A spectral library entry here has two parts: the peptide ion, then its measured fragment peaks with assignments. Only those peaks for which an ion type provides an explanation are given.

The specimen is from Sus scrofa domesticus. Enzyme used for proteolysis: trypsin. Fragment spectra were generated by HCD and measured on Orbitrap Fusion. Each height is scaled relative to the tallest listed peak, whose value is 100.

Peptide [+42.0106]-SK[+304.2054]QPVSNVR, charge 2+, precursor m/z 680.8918
671.3846 Th / 100 <y6>
690.4042 Th / 39 <b3>
175.1192 Th / 37 <y1>
799.4435 Th / 20 <y7>
475.2626 Th / 16 <y4>
562.3456 Th / 15 <b2>
654.3596 Th / 15 <y6-17>
782.4170 Th / 15 <y7-17>
497.2726 Th / 9 <int(PVSNV)>
398.2042 Th / 9 <int(PVSN)>
257.1613 Th / 8 <y2-17>
574.3326 Th / 8 <y5>
544.3370 Th / 8 <b2-18>
371.2041 Th / 7 <y3-17>
662.4141 Th / 7 <a3>
274.1879 Th / 7 <y2>
458.2338 Th / 6 <y4-17>
1087.5991 Th / 6 <b7>
158.0932 Th / 6 <y1-17>
886.5272 Th / 5 <b5>
653.3723 Th / 5 <y6-18>
388.2285 Th / 5 <y3>
301.1504 Th / 5 <int(VSN)>
616.3743 Th / 4 <y8^2>
781.4324 Th / 4 <y7-18>
336.1985 Th / 4 <y6^2>
ID confidence: 99%